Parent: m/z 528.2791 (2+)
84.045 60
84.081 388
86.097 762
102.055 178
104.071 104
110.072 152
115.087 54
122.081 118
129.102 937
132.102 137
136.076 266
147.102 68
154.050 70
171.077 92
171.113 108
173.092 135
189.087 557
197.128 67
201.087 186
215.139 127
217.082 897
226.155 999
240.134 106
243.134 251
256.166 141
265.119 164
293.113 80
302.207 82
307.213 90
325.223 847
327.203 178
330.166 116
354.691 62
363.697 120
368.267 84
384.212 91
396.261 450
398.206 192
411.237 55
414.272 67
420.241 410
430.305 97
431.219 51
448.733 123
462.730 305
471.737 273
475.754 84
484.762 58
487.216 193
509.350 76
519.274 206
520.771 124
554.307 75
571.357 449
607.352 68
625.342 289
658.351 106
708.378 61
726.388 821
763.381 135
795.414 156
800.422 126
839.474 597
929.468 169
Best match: SELTARHEL (confident, 99%)
Mods: none
Monoisotopic mass: 1054.5407 Da
Explained intensity: 48%
Backbone bonds with an ion: 8 of 8
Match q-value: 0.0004
Precursor neutral mass: 1054.544 Da
Fragment annotation: 84.045 -> immonium E-H2O, 86.097 -> immonium L/I, 102.055 -> immonium E, 110.072 -> immonium H, 132.102 -> y1, 173.092 -> internal TA, 189.087 -> a2, 197.128 -> internal LT-H2O, 215.139 -> internal LT, 217.082 -> b2, 243.134 -> y2-H2O, 330.166 -> b3, 354.691 -> y6-H2O++, 363.697 -> y6++, 398.206 -> y3, 411.237 -> y7-H2O++, 420.241 -> y7++, 462.730 -> b8++, 475.754 -> y8-H2O++, 484.762 -> y8++, 519.274 -> precursor-H2O++, 554.307 -> y4, 625.342 -> y5, 658.351 -> b6, 708.378 -> y6-H2O, 726.388 -> y6, 795.414 -> b7, 839.474 -> y7

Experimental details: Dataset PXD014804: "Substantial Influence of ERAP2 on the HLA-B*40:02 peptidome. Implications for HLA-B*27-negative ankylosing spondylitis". Source species: Homo sapiens. Conditions of this sample: strain: HMy2.C1R transfected with HLA-B*40:02; material: B lymphoblastoid cells; extract: HLA class I-bound peptides (W6/32 immunoaffinity, acid elution). Digestion protocol: none (no protease). MS2 spectra: HCD, acquired on Q Exactive.